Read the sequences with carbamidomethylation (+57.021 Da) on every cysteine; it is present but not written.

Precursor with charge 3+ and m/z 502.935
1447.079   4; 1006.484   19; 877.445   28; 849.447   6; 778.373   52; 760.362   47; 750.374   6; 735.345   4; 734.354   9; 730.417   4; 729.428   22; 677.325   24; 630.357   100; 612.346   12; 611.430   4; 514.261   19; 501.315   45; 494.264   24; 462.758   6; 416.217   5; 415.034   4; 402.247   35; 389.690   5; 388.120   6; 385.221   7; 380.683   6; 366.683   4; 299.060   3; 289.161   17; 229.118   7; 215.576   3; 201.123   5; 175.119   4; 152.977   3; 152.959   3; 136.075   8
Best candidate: ERLDYTVEVLNR (0.99)
PTMs: none | Elemental formula: C65H107N19O22 | Calculated mass: 1505.7838 Da | Intensity explained: 84% | Cleavages seen: 8 of 11 | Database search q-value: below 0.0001 | Source protein: Multifunctional 2-oxoglutarate metabolism enzyme (kgd, A0A0D8FS52) | Organism: Ferrimicrobium acidiphilum | Measured neutral mass: 1505.783 Da | Order not fixed by the main ion series: E1-D4
Annotation:
imm(Y) 136.075
y1 175.119
internal TV 201.123
internal LD 229.118
y2 289.161
b6-H2O^2 380.683
y3-NH3 385.221
b6^2 389.690
y3 402.247
y4 501.315
b4 514.261
y5-H2O 612.346
y5 630.357
b5 677.325
y6 729.428
a6 750.374
b6-H2O 760.362
b6 778.373
a7 849.447
b7 877.445
b8 1006.484

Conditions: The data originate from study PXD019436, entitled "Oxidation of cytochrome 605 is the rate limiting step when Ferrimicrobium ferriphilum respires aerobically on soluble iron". Species of origin: Ferrimicrobium acidiphilum DSM 19497. Experimental condition: strain: DSM 19497; material: cells. The proteins were cleaved with trypsin. Spectra were recorded on Orbitrap Fusion using HCD fragmentation.